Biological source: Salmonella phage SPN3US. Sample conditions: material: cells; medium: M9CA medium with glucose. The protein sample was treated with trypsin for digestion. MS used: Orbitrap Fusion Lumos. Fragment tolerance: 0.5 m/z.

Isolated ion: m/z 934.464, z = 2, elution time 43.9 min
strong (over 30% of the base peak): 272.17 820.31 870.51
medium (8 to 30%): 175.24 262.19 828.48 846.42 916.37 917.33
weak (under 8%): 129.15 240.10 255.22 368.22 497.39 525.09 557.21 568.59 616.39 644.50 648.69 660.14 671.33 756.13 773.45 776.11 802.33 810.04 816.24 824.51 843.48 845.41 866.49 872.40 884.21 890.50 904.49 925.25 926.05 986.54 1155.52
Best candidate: KQEQQAGSEPVEAVDPR
Confidence: probable, 90%
Runners-up: none
Molecular formula: C77H126N24O30
Calculated mass: 1866.9072 Da
Share of listed intensity explained: 46%
Backbone bonds with an ion: 6 of 16
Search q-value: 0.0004
Neutral mass: 1866.913 Da
What each peak is:
- y1, 175.24
- b2-NH3, 240.10
- y2-NH3, 255.22
- y2, 272.17
- b3-H2O, 368.22
- y5, 557.21
- y16^2, 870.51
- b9, 986.54
- y11, 1155.52